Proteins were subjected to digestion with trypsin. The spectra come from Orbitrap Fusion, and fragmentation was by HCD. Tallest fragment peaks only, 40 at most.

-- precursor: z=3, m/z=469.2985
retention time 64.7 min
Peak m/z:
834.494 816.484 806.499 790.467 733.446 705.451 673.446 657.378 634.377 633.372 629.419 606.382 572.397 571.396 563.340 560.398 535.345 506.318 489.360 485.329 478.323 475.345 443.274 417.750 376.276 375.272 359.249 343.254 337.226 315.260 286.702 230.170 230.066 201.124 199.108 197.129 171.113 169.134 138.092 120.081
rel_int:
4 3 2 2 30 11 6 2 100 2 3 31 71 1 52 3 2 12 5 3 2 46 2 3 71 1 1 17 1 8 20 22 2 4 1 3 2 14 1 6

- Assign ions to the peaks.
  634.377  b4
572.397  y3
376.276  y1
563.340  b3
475.345  y2
606.382  a4
733.446  b5
230.170  whole tag
286.702  y3^2
343.254  b1
169.134  int PV-CO
506.318  b2
705.451  a5
315.260  a1
673.446  y4
201.124  int VT
834.494  b6
197.129  int PV
816.484  b6-H2O
478.323  a2
171.113  int AV
535.345  a3
806.499  a6
337.226  y4^2
199.108  int TP
359.249  y1-NH3

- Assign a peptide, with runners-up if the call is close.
  [TMT6plex]-LYGAVTPVK[TMT6plex]
Confidence: 99%

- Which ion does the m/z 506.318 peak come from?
  m/z 506.318 is b2: the first 2 residues (LY), charge 1+.

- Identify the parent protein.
  26-29kD-proteinase (CtsK1, Q9V3U6), residues 338 to 346.

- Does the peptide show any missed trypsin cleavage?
  No, none.